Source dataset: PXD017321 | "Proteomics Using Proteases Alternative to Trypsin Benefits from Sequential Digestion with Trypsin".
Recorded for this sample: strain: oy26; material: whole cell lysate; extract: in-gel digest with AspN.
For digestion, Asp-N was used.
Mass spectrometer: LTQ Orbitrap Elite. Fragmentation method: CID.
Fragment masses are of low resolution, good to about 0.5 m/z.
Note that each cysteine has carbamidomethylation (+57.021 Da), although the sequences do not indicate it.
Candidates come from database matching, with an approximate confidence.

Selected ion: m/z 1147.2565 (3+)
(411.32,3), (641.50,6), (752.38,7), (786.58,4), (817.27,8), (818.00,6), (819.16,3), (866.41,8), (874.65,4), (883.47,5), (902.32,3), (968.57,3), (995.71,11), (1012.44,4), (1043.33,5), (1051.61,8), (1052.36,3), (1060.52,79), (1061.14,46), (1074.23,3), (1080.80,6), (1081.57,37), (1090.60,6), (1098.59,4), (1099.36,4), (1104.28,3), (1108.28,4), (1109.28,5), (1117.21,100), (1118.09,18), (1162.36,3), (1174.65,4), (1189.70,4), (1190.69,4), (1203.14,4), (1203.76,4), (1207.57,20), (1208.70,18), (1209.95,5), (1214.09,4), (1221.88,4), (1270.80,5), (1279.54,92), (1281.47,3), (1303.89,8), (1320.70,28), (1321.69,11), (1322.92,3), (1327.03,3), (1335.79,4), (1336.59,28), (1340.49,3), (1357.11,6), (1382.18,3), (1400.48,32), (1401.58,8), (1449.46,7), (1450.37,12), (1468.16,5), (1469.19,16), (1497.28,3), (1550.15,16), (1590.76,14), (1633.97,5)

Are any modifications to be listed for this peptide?
The answer is no.

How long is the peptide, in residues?
It has 31 residues.

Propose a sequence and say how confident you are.
- DIISLVQNPNILPSSTNPTRPFTTNTLDEEL - 99%

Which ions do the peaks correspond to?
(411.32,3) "?", (641.50,6) "b(6)", (752.38,7) "b(7)-NH3", (786.58,4) "?", (817.27,8) "y(14)++", (818.00,6) "?", (819.16,3) "?", (866.41,8) "b(8)-NH3", (874.65,4) "y(15)++", (883.47,5) "b(8)", (902.32,3) "?", (968.57,3) "y(17)++", (995.71,11) "?", (1012.44,4) "?", (1043.33,5) "?", (1051.61,8) "y(19)-H2O++", (1052.36,3) "?", (1060.52,79) "y(19)++", (1061.14,46) "?", (1074.23,3) "?", (1080.80,6) "?", (1081.57,37) "b(20)++", (1090.60,6) "?", (1098.59,4) "?", (1099.36,4) "?", (1104.28,3) "?", (1108.28,4) "?", (1109.28,5) "?", (1117.21,100) "y(20)++", (1118.09,18) "?", (1162.36,3) "?", (1174.65,4) "?", (1189.70,4) "b(11)-H2O", (1190.69,4) "b(11)-NH3", (1203.14,4) "b(22)++", (1203.76,4) "?", (1207.57,20) "b(11)", (1208.70,18) "b(11) iso1", (1209.95,5) "?", (1214.09,4) "?", (1221.88,4) "?", (1270.80,5) "?", (1279.54,92) "y(11)", (1281.47,3) "?", (1303.89,8) "?", (1320.70,28) "b(12)", (1321.69,11) "b(12) iso1", (1322.92,3) "?", (1327.03,3) "?", (1335.79,4) "?", (1336.59,28) "y(24)++", (1340.49,3) "?", (1357.11,6) "?", (1382.18,3) "?", (1400.48,32) "y(25)++", (1401.58,8) "?", (1449.46,7) "?", (1450.37,12) "?", (1468.16,5) "b(27)++", (1469.19,16) "?", (1497.28,3) "?", (1550.15,16) "y(28)++", (1590.76,14) "b(29)++", (1633.97,5) "?"

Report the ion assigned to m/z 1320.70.
Identity of m/z 1320.70: b(12) - the first 12 residues (DIISLVQNPNIL), charge 1+.

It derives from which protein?
Urease (ure1, O00084), residues 553 to 583.

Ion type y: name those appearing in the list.
y11, y14, y15, y17, y19, y20, y24, y25 and y28.